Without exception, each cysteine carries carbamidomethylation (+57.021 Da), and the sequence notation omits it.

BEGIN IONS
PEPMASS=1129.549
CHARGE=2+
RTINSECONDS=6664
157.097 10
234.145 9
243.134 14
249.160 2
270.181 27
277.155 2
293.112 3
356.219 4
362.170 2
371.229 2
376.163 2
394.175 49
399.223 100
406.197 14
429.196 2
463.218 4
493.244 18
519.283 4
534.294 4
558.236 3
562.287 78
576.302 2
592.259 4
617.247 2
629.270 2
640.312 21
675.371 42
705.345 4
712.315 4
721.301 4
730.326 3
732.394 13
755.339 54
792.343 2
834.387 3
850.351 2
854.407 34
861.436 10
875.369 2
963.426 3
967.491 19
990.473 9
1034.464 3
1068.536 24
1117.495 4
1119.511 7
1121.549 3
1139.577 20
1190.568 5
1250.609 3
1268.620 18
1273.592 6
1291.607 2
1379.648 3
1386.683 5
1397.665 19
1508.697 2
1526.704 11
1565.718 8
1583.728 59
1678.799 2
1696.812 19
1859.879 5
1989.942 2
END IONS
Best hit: (carb)-IIEYIGEEEATLVDFVCSK
Match confidence: very strong, 99%
Mods: carbamylation on the N-terminus
Chemical formula: C100H156N22O35S
Bonds covered: 17 of 18
Stretches of unproven order: S18-K19
Assigned peaks: 399.22 b3+ | 562.29 b4+ | 1583.73 y14+ | 755.34 y6+ | 394.18 y3+ | 675.37 b5+ | 854.41 y7+ | 270.18 b2+ | 1068.54 y9+ | 640.31 y5+ | 1139.58 y10+ | 967.49 y8+ | 1696.81 y15+ | 1397.67 y12+ | 493.24 y4+ | 1268.62 y11+ | 243.13 int IE | 406.20 int IEY | 732.39 b6+ | 1526.70 y13+ | 861.44 b7+ | 157.10 b1+ | 234.15 y2+ | 990.47 b8+ | 1565.72 y14-H2O+ | 1119.51 b9+ | 1273.59 b11-H2O+ | 1386.68 b12-H2O+ | 1859.88 y16+ | 1190.57 b10+ | 519.28 int IEYI | 463.22 int EYIG | 534.29 a4+ | 293.11 int EY | 1250.61 y11-H2O+ | 1379.65 y12-H2O+ | 249.16 int YI-CO | 1291.61 b11+ | 371.23 a3+ | 1678.80 y15-H2O+ | 376.16 y3-H2O+ | 429.20 int IGEE | 362.17 int VDF | 1508.70 y13-H2O+ | 277.16 int YI

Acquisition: The sample was prepared from Homo sapiens. Recorded for this sample: strain: U2OS; treatment: hydroxyurea; time: 2 h; extract: His10-SUMO-2 conjugate purification (denaturing). Protease: trypsin. These are HCD spectra.